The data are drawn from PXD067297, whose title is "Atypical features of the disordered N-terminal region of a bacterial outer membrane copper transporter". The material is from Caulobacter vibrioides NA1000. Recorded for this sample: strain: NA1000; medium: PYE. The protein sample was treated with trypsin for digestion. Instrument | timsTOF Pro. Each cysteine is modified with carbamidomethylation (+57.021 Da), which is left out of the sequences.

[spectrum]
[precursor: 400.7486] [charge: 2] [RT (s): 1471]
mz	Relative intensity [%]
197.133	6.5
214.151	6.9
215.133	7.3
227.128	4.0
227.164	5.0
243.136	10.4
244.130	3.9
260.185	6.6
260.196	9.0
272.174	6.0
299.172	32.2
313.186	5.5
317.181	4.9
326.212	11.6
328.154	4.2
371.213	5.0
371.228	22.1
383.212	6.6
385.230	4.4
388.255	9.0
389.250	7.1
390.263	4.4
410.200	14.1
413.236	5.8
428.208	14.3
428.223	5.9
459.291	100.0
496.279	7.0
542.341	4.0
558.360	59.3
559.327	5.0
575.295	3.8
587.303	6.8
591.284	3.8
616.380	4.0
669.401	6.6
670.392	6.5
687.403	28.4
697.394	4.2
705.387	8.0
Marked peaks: 459.291 [y4] | 558.360 [y5] | 299.172 [int. VAQ] | 687.403 [y6] | 371.228 [y3-NH3] | 243.136 [b2] | 260.196 [y2] | 388.255 [y3] | 413.236 [b4] | 313.186 [int. AQL]
Best candidate: LEVAQLK (prob. 0.99)
Mods: none | Chemical formula: C36H65N9O11 | Precursor mass error: +2.9 ppm | Explained intensity: 60% | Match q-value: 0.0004 | Source protein: Protein GrpE (grpE, B8GXP4) | Species: Caulobacter vibrioides | Precursor neutral mass: 799.483 Da | Residues the ladder does not order: L6-K7